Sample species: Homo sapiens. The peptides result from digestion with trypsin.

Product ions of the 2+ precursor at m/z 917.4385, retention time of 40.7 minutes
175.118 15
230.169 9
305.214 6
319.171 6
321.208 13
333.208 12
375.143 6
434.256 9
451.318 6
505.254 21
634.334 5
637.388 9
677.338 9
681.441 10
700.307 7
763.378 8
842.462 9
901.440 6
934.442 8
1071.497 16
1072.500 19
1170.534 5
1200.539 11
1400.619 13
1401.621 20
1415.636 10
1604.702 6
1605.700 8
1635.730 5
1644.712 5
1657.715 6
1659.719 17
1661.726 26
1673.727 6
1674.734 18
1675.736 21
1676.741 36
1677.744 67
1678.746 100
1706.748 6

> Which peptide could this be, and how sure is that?
(tmtpro)-EAEEHQETQC(cam)LR, secure, 99%

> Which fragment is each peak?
{"y1": 175.118, "y5": 677.338, "y7": 934.442, "y8": 1071.497, "y9": 1200.539, "y11": 1400.619, "b1": 434.256, "b3": 634.334, "b4": 763.378, "cleaved tag": 305.214, "y8 isotope": 1072.500, "y11 isotope": 1401.621}

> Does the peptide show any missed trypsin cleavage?
No missed sites.

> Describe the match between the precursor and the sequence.
The calculated m/z equals 917.4397; accordingly, the error equals -1.3 ppm.